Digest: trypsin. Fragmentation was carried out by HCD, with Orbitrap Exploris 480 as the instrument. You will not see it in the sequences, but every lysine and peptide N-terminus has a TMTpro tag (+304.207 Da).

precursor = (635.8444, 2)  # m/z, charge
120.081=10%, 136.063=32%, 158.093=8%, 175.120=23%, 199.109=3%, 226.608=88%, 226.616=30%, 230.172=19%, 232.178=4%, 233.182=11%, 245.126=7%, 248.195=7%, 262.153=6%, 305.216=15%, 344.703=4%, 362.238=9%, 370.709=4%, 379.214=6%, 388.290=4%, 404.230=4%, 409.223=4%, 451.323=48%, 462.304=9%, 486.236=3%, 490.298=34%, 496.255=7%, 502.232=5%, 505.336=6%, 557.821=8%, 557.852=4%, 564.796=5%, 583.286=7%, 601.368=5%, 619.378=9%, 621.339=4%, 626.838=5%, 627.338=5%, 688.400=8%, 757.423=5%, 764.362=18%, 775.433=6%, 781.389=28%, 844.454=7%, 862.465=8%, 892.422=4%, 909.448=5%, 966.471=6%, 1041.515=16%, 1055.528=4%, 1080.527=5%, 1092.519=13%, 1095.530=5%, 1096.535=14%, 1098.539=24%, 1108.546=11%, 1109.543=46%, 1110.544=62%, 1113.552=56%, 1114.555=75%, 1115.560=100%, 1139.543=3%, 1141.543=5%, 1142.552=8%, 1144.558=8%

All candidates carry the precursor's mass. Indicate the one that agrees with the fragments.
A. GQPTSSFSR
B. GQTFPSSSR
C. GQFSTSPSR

The answer is A, GQPTSSFSR.

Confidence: confident, 99%
Fragment matches: 175.120 = y1, 262.153 = y2, 409.223 = y3, 496.255 = y4, 583.286 = y5, 781.389 = y7, 909.448 = y8, 362.238 = b1, 490.298 = b2, 688.400 = b4, 775.433 = b5, 862.465 = b6, 158.093 = y1-NH3, 245.126 = y2-NH3, 764.362 = y7-NH3, 892.422 = y8-NH3, 757.423 = b5-H2O, 844.454 = b6-H2O, 462.304 = a2, 626.838 = parent-H2O^2, 120.081 = imm(F), 305.216 = whole tag, 627.338 = parent-H2O^2+i